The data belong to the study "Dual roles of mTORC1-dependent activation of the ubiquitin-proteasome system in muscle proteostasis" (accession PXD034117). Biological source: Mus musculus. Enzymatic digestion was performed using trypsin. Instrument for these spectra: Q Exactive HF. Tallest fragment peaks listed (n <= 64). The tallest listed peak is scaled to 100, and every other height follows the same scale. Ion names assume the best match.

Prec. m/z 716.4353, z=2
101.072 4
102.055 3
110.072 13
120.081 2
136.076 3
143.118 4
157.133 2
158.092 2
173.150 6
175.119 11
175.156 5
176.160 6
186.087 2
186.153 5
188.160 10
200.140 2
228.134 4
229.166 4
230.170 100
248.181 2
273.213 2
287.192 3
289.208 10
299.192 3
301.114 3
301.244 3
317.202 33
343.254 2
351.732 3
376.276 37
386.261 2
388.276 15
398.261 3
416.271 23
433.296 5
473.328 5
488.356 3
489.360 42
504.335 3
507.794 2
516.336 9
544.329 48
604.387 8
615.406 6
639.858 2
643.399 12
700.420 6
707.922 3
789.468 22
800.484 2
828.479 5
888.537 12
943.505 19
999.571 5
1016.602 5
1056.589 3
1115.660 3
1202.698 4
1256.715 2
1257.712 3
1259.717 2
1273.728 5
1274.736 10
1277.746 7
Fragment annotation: [(376.276, "y_1"), (489.360, "y_2"), (604.387, "y_3"), (789.468, "y_5"), (888.537, "y_6"), (1016.602, "y_7"), (1115.660, "y_8"), (317.202, "b_1"), (416.271, "b_2"), (544.329, "b_3"), (643.399, "b_4"), (700.420, "b_5"), (828.479, "b_6"), (943.505, "b_7"), (1056.589, "b_8"), (999.571, "y_7-NH3"), (398.261, "b_2-H2O"), (289.208, "a_1"), (388.276, "a_2"), (516.336, "a_3"), (615.406, "a_4"), (800.484, "a_6"), (707.922, "precursor-NH3++"), (158.092, "int(GQ-CO)"), (186.087, "int(GQ)"), (200.140, "int(VQ-CO)"), (228.134, "int(VQ)"), (301.114, "int(GQD)"), (101.072, "immonium Q"), (230.170, "cleaved tag")]
Putative IDs:
- [TMT6plex]-SVQVGQDLK[TMT6plex] | 0.99
Modifications: a TMT 6/10/11-plex tag on the N-terminus and a TMT 6/10/11-plex tag on K9 | Precursor mass error: +4.3 ppm | Share of listed intensity explained: 75% | Specificity: one end was not made by the enzyme